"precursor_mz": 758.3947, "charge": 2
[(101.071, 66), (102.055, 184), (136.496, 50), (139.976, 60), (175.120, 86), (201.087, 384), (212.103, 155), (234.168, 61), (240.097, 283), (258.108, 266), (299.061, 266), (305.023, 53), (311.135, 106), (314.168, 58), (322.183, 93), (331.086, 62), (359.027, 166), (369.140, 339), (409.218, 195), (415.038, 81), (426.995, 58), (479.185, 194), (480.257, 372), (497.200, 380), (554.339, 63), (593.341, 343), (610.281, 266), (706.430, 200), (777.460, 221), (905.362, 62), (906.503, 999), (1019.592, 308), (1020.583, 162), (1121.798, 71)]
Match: (pyro)-QGAEQIEAILASFR
Confidence: 0.99
Close rivals: none in contention
Elemental formula: C67H106N18O22; Error: +1.3 ppm; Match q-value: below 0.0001; Protein match: Phosphoglucomutase (pgcA, P18159); Position in protein: 467-480; Precursor neutral mass: 1514.775 Da; Residues the ladder does not order: Q1-A3
Peak identities:
mz,ion
906.50,y8
201.09,AE internal
497.20,b5
480.26,y4
593.34,y5
369.14,b4
1019.59,y9
240.10,b3
258.11,EQ internal
610.28,b6
777.46,y7
706.43,y6
409.22,y3
479.19,b5-H2O
102.06,imm(E)
212.10,a3
322.18,y2
175.12,y1
101.07,imm(Q)

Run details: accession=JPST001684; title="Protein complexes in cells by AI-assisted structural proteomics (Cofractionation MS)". The sample material stems from Bacillus subtilis subsp. subtilis str. 168. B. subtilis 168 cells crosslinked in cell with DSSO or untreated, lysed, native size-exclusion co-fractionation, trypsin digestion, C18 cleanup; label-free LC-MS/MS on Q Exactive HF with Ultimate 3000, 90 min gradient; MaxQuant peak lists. Recorded for this sample: strain: 168. Proteolytic enzyme: trypsin.